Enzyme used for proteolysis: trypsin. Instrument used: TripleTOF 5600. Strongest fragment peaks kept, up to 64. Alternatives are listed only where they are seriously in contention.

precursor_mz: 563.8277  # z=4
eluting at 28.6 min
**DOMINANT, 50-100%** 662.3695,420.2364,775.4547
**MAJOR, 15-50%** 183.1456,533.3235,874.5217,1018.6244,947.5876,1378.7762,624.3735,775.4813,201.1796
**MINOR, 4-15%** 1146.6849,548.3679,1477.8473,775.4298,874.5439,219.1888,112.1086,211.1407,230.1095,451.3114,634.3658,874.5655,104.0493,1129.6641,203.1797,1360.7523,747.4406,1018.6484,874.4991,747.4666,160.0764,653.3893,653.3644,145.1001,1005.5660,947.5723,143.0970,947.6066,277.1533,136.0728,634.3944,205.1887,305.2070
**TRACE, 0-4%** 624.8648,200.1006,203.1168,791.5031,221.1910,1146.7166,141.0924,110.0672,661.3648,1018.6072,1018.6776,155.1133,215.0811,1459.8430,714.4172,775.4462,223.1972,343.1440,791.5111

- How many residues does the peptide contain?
  The peptide has 15 residues.

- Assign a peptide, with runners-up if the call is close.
  (itraq8)-DIELVMTQAGVSRPK(itraq8)
Certainty: secure

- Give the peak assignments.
  m/z 451.3114: y1
m/z 548.3679: y2
m/z 791.5031: y4
m/z 947.5876: y6
m/z 1018.6244: y7
m/z 1146.6849: y8
m/z 624.3735: y9^2
m/z 1378.7762: y10
m/z 1477.8473: y11
m/z 420.2364: b1
m/z 533.3235: b2
m/z 662.3695: b3
m/z 775.4462: b4
m/z 874.5217: b5
m/z 1005.5660: b6
m/z 1129.6641: y8-NH3
m/z 1360.7523: y10-H2O
m/z 1459.8430: y11-H2O
m/z 634.3658: a3
m/z 200.1006: internal QA

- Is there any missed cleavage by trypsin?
  There are none.

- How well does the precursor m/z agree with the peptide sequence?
  We calculate m/z 563.8278, so the error is -0.1 ppm.

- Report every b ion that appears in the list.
  b1, b2, b3, b4, b5 and b6.

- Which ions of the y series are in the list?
  y1, y2, y4, y6, y7, y8, y9, y10 and y11.